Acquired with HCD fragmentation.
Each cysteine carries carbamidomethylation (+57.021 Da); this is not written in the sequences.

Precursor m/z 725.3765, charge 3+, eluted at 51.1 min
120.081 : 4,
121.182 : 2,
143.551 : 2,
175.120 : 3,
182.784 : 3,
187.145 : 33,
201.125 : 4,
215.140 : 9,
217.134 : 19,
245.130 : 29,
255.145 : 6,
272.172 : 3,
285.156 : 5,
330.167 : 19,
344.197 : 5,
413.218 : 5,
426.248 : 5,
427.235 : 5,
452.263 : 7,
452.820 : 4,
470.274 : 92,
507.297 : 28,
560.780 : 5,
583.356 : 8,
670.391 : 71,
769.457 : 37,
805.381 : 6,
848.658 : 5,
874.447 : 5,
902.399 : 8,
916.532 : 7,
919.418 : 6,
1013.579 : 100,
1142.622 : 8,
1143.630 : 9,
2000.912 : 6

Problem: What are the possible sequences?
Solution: TLDMSSLGNIEPFVSIPTPR - 99%

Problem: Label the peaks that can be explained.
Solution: 120.081 immonium F, 175.120 y1, 187.145 a2, 201.125 int(SL), 215.140 b2, 217.134 int(PF-CO), 245.130 int(PF), 255.145 y2-NH3, 272.172 y2, 285.156 int(LGN), 330.167 b3, 344.197 int(PFV), 452.263 y4-H2O, 470.274 y4, 507.297 y9^2, 583.356 y5, 670.391 y6, 769.457 y7, 805.381 b8, 902.399 b9-NH3, 916.532 y8, 919.418 b9, 1013.579 y9, 1142.622 y10, 1143.630 y10+i

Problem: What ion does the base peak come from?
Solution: The annotation at m/z 1013.579 is y9, which stands for the last 9 residues (PFVSIPTPR), charge 1+.

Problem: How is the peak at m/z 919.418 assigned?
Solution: m/z 919.418, ion b9, the first 9 residues (TLDMSSLGN), charge 1+.